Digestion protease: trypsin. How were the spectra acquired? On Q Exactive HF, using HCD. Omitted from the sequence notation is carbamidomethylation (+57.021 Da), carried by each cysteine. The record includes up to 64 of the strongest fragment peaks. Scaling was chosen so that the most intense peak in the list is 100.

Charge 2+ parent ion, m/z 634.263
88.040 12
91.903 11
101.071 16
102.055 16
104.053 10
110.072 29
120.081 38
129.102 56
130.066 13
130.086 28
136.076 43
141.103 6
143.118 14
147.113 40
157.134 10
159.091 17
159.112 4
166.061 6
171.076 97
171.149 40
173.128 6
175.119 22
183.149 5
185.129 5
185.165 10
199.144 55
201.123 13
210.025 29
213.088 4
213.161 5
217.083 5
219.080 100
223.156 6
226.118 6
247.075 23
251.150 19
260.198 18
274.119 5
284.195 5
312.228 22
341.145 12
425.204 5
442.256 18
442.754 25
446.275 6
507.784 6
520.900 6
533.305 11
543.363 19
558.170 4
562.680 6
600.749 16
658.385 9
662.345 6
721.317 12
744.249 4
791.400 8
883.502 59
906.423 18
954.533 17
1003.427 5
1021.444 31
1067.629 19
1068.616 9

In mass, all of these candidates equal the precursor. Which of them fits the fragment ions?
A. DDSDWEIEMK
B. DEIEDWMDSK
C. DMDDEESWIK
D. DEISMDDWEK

C = DMDDEESWIK. Matches (b and y ions) = 1 for A, 1 for B, 9 for C and 1 for D.

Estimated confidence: 99%
Annotation:
88.040 a1
102.055 immonium E
104.053 immonium M
129.102 y1-H2O
130.086 y1-NH3
147.113 y1
159.091 immonium W
219.080 a2
247.075 b2
260.198 y2
446.275 y3
533.305 y4
662.345 y5
791.400 y6
906.423 y7
1003.427 y8-H2O
1021.444 y8